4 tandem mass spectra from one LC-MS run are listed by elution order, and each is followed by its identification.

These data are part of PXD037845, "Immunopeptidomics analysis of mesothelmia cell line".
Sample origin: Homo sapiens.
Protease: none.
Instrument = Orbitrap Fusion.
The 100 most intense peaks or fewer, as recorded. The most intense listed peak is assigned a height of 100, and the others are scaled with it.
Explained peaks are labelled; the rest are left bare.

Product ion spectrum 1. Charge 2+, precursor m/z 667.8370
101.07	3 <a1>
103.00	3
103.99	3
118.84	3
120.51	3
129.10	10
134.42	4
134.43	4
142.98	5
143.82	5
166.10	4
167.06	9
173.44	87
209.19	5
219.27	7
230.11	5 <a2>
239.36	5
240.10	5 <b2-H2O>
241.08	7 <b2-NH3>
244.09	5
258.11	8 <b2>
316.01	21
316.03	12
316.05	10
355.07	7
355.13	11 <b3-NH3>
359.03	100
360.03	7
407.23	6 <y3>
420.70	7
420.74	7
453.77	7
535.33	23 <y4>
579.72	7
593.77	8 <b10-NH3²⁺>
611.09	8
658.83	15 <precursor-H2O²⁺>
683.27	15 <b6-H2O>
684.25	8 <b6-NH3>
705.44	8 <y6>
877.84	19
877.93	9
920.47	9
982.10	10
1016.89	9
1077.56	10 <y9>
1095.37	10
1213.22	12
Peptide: QENEEAVKKM[Oxidation]L
Confidence: 90%
Molecular formula: C55H95N15O21S | Calculated mass: 1333.6548 Da | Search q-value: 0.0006

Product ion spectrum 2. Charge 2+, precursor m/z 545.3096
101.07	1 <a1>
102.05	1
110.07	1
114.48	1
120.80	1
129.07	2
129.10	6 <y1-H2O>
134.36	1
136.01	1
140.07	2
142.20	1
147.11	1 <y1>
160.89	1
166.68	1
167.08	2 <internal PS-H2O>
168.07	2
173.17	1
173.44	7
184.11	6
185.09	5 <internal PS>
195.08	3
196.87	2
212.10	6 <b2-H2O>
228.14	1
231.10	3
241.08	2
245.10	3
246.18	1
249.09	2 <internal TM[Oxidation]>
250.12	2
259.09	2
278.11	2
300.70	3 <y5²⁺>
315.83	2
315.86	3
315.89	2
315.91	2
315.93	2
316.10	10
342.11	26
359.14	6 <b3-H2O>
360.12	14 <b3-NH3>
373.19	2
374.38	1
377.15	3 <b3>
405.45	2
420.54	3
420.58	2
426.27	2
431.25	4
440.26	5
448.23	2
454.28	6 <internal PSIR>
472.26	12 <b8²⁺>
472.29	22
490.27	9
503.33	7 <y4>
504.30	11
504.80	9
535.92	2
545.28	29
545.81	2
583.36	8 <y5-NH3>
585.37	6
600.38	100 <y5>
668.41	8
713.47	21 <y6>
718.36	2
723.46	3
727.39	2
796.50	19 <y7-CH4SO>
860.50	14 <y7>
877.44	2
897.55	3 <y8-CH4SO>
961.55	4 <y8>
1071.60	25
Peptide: QTM[Oxidation]LPSIRK
Confidence: 99%
Molecular formula: C46H84N14O14S | Calculated mass: 1088.6012 Da | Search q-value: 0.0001

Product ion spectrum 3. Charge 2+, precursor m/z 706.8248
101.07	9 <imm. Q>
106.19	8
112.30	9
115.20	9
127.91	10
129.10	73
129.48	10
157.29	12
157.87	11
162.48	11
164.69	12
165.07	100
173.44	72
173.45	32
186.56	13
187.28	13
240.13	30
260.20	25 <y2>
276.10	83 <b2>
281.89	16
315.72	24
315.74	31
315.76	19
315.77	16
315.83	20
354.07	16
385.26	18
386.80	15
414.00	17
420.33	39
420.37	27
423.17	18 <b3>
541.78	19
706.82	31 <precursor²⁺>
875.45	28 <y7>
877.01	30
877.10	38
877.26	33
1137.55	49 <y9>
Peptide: M[Oxidation]QFDDDEKQKL
Confidence: 90%
Molecular formula: C59H93N15O23S | Calculated mass: 1411.6289 Da | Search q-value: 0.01

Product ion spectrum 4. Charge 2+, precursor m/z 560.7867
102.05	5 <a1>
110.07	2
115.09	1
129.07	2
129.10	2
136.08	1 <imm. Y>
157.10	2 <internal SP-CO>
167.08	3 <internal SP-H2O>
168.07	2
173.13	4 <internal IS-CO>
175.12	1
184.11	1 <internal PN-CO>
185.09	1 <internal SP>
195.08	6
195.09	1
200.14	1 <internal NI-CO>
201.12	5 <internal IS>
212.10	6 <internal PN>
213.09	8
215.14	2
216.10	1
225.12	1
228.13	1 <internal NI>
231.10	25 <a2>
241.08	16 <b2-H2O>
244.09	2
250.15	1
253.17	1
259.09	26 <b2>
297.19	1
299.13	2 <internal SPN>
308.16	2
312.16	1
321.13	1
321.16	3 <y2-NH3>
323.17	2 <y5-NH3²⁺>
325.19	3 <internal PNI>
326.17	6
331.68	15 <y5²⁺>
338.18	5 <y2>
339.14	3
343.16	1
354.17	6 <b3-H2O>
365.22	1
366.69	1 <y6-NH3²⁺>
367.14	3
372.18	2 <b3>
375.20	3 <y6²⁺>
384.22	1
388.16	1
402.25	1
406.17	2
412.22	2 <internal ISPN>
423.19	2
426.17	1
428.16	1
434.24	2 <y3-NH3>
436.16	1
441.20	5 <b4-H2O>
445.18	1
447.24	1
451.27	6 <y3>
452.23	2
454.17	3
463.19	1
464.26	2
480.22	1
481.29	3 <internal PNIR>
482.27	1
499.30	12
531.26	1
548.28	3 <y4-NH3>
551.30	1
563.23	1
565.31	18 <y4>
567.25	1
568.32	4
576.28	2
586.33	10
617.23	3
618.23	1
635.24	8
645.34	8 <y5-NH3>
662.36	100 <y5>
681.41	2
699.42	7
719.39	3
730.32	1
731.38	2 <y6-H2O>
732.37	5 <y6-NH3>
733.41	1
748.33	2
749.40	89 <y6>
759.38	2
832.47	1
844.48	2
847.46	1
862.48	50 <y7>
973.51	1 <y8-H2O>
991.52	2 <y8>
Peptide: EEISPNIRY
Confidence: 99%
Molecular formula: C49H77N13O17 | Calculated mass: 1119.5560 Da | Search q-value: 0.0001
Likely interfering peptide: EELLGDGHSY (2+), giving 406.17 y3, 463.19 y4, 635.24 y6, 748.33 y7